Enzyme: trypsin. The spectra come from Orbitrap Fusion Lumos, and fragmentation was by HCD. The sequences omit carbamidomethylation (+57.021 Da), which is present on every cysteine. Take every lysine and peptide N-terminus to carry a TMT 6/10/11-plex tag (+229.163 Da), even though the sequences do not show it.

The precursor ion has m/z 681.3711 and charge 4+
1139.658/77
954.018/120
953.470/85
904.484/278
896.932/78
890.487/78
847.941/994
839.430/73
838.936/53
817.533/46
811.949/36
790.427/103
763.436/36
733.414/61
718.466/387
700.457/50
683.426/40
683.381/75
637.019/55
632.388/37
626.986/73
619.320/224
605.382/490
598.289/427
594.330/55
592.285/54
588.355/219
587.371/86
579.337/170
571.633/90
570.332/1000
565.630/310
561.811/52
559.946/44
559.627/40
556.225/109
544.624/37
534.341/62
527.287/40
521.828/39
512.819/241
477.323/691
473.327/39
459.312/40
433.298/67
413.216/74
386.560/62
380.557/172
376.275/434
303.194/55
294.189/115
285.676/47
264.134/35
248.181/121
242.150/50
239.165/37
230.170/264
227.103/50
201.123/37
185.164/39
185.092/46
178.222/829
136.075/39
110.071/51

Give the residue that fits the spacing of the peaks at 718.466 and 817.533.
gap=99.067; residue=valine (V); residue mass=99.068

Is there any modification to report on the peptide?
Yes, namely phosphorylation on S1.

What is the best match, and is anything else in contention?
1. S(+79.97)RPKDDPEVDDLVLQTK (confidence 0.99)

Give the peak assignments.
int PE = 227.10; tag ion = 230.17; y2(2+) = 239.17; int LQ = 242.15; y3-18(2+) = 294.19; y3(2+) = 303.19; y1 = 376.28; b6(3+) = 413.22; y2-18 = 459.31; y2 = 477.32; b5-98(2+) = 512.82; int PEVDD = 556.23; b10(3+) = 559.95; b5(2+) = 561.81; b6-98(2+) = 570.33; y3-18 = 587.37; y3-17 = 588.36; b11(3+) = 598.29; y3 = 605.38; b6(2+) = 619.32; b8-98(2+) = 683.38; y4-18 = 700.46; y4 = 718.47; b10-98(2+) = 790.43; y5 = 817.53; b11-98(2+) = 847.94; b11(2+) = 896.93; b12-98(2+) = 904.48; b12(2+) = 953.47; b13-98(2+) = 954.02; b6-98 = 1139.66

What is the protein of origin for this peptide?
Tyrosine-protein kinase BAZ1B (Baz1b, Q9Z277), residues 1315 to 1331.

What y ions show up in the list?
y1, y2, y3, y4 and y5.

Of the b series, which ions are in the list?
b5, b6, b10, b11 and b12.